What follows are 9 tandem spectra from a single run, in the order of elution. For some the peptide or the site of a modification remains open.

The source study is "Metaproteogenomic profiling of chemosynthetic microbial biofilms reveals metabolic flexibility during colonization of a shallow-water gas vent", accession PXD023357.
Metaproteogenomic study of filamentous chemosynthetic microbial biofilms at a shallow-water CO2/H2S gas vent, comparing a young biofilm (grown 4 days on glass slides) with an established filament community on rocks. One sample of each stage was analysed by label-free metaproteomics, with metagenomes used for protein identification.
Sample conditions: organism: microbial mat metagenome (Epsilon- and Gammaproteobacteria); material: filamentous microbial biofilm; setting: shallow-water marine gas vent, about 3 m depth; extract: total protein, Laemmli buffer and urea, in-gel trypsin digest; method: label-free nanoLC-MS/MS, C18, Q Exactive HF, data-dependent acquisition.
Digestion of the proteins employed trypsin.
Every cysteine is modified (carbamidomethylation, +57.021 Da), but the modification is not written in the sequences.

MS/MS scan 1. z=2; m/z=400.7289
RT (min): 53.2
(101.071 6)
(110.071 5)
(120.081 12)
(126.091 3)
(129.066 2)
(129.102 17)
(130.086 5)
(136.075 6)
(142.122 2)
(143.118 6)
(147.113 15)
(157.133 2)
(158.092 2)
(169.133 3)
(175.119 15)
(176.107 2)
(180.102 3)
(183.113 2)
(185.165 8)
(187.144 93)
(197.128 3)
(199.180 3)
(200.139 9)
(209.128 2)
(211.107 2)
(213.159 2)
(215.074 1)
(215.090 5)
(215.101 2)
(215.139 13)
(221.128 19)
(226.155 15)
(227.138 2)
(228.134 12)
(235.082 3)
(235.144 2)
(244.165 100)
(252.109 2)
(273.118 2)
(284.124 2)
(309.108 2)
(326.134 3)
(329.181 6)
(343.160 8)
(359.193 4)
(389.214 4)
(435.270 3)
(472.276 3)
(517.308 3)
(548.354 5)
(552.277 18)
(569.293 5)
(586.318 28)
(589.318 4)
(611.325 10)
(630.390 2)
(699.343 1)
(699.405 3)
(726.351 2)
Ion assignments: {"147.113": "y1", "244.165": "y2", "472.276": "y4", "586.318": "y5", "699.405": "y6", "215.139": "b2", "329.181": "b3", "129.102": "y1-H2O", "130.086": "y1-NH3", "226.155": "y2-H2O", "227.138": "y2-NH3", "569.293": "y5-NH3", "197.128": "b2-H2O", "187.144": "a2", "200.139": "IN-CO internal", "228.134": "IN internal", "343.160": "IND internal"}
Ranked matches:
* TINDLPK: likely

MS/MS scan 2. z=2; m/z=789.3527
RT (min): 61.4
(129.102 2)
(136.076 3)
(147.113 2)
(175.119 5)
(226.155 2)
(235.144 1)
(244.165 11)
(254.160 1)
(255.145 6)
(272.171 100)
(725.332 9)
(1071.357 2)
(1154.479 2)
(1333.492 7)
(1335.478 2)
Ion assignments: no ion series assigned
Ranked matches: unassigned

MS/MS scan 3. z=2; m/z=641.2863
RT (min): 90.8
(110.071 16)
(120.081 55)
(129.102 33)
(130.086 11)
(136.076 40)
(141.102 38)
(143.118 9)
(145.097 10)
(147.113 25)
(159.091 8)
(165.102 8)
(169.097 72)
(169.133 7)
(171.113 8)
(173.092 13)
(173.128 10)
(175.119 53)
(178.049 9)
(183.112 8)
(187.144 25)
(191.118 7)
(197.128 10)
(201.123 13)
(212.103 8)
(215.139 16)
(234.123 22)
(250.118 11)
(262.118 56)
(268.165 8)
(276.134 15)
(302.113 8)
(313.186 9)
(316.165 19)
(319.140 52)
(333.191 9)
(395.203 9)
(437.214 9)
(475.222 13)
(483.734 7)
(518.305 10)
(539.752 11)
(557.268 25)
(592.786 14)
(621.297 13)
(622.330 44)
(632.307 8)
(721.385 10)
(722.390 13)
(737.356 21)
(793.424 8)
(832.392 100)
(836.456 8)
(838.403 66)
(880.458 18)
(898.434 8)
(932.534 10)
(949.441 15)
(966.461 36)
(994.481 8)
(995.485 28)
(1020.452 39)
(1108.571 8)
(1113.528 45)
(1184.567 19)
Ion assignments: {"175.119": "y1", "395.203": "y3", "621.297": "y5", "832.392": "y7", "1020.452": "y9", "262.118": "b2", "319.140": "b3", "302.113": "b3-NH3", "234.123": "a2", "120.081": "immonium F", "136.076": "immonium Y"}
Ranked matches:
* NFGMPNPEGYR: likely

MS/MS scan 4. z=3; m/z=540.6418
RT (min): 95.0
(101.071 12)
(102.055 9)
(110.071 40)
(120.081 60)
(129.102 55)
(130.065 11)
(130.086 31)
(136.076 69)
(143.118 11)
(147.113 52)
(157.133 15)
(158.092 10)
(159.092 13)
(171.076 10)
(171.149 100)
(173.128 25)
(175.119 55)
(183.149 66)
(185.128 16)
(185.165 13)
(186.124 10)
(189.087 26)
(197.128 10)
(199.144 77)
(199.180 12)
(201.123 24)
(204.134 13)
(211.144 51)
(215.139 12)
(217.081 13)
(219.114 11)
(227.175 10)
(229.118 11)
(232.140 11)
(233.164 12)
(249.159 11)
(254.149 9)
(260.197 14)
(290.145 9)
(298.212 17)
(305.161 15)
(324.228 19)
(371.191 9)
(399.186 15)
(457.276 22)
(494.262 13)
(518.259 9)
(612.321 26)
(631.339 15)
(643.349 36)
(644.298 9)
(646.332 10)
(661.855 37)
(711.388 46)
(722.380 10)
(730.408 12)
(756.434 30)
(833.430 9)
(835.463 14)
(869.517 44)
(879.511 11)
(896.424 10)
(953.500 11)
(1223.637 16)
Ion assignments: no ion series assigned
Ranked matches: none found

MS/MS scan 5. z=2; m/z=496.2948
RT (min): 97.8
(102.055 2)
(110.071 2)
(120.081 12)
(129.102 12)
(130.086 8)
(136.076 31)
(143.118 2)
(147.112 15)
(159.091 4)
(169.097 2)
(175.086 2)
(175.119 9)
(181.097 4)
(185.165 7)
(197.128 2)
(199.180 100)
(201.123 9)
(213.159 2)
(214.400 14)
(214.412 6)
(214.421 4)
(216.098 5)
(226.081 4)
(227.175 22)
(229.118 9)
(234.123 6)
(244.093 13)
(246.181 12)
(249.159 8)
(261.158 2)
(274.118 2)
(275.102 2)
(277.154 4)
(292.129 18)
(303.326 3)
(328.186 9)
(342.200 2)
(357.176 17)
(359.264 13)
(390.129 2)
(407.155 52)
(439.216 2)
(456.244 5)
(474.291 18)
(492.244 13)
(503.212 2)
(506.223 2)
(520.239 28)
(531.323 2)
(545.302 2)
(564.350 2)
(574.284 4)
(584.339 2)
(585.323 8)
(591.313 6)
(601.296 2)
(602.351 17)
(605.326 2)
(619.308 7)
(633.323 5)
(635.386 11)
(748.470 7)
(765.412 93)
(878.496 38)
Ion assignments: {"147.112": "y1", "246.181": "y2", "359.264": "y3", "474.291": "y4", "602.351": "y5", "765.412": "y6", "878.496": "y7", "227.175": "b2", "633.323": "b5", "129.102": "y1-H2O", "130.086": "y1-NH3", "584.339": "y5-H2O", "585.323": "y5-NH3", "199.180": "a2", "605.326": "a5", "185.165": "LV-CO internal", "201.123": "DL-CO internal", "213.159": "LV internal", "216.098": "QD-CO internal", "229.118": "DL internal", "244.093": "QD internal", "249.159": "LY-CO internal", "277.154": "LY internal", "292.129": "YQ internal", "328.186": "DLV internal", "357.176": "QDL internal", "407.155": "YQD internal", "456.244": "QDLV internal", "520.239": "LYQD internal", "136.076": "immonium Y"}
Ranked matches:
* ILYQDLVK: near certain
Explained intensity: 80%; Bonds covered: 7 of 7; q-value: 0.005

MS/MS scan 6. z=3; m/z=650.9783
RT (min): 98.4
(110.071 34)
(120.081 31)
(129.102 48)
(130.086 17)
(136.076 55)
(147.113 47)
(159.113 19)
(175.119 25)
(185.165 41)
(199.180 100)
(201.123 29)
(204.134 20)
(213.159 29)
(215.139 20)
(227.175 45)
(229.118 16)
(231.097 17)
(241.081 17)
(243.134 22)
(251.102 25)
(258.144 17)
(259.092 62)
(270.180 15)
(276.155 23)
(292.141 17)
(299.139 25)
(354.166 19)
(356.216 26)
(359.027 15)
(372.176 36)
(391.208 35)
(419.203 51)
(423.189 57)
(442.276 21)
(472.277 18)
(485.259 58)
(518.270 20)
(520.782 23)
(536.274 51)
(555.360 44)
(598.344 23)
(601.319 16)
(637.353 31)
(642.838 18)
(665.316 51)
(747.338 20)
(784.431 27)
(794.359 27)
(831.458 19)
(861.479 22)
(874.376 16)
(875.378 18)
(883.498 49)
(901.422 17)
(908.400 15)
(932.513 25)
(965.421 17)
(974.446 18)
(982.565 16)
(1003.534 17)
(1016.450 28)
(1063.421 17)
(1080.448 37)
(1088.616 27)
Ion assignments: no ion series assigned
Ranked matches: unassigned

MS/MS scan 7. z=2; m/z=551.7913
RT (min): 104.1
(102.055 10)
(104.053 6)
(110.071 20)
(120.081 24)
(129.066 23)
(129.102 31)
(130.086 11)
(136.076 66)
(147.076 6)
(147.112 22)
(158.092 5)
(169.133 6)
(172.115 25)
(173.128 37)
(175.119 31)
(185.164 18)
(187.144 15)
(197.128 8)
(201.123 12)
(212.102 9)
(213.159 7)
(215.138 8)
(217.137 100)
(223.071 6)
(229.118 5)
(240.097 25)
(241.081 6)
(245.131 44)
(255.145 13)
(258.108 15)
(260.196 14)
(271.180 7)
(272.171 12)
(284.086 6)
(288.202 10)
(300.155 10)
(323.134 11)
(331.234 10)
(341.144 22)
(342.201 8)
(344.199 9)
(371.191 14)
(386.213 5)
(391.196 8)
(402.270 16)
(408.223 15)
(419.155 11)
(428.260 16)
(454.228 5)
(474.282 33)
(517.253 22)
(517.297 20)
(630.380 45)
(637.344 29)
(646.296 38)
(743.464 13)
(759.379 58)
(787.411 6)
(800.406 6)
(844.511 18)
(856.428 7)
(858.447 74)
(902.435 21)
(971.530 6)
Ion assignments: {"175.119": "y1", "272.171": "y2", "386.213": "y3", "517.253": "y4", "646.296": "y5", "759.379": "y6", "858.447": "y7", "971.530": "y8", "245.131": "b2", "344.199": "b3", "158.092": "y1-NH3", "255.145": "y2-NH3", "371.191": "y6-H2O^2", "217.137": "a2", "342.201": "VIE internal", "102.055": "immonium E", "104.053": "immonium M"}
Ranked matches:
* MIVIEMNPR: near certain
Explained intensity: 37%; Bonds covered: 8 of 8; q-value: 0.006

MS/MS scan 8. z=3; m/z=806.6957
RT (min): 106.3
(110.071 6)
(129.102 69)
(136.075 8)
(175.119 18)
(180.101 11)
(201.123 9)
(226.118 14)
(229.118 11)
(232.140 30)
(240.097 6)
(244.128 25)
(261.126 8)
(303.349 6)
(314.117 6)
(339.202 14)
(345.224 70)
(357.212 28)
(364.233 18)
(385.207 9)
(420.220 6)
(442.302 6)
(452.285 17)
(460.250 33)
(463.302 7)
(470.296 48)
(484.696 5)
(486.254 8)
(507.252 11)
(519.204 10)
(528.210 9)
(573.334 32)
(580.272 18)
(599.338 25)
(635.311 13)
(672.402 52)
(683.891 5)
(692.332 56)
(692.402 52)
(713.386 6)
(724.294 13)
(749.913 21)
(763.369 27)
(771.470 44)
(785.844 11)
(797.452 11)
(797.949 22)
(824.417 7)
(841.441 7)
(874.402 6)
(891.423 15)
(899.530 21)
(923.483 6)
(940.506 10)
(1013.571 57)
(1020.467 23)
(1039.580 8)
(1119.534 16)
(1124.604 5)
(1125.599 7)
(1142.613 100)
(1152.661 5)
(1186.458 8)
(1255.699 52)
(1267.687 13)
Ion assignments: {"175.119": "y1", "232.140": "y2", "420.220": "y4", "507.252": "y5", "635.311": "y7", "692.332": "y8", "763.369": "y9", "891.423": "y10", "1020.467": "y11", "1119.534": "y12", "261.126": "b2", "724.294": "b6", "1186.458": "b10", "874.402": "y10-NH3", "136.075": "immonium Y"}
Ranked matches:
* LM[+15.9949]YEGNPM[+15.9949]SMIVEQAGGASSTGR: very likely
* LM[+15.9949]YEGNPMSM[+15.9949]IVEQAGGASSTGR: long shot
Same sequence; the site is what is uncertain.
Explained intensity: 20%; Bonds covered: 13 of 22; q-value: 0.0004

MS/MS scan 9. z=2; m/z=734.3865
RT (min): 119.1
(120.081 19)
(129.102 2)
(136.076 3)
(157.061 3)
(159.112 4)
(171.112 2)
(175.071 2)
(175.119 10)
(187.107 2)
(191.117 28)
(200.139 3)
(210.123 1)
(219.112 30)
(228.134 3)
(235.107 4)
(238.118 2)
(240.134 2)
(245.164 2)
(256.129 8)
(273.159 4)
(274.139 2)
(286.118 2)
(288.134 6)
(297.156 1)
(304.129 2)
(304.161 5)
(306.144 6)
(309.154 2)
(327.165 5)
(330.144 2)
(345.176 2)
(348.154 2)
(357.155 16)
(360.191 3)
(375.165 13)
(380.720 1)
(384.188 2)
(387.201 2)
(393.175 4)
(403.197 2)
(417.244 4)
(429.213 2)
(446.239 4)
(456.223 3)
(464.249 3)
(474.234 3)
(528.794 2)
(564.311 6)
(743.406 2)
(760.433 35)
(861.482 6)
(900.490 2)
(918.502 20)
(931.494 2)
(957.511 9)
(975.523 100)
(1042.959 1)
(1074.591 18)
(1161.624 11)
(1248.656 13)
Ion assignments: no ion series assigned
Ranked matches: unknown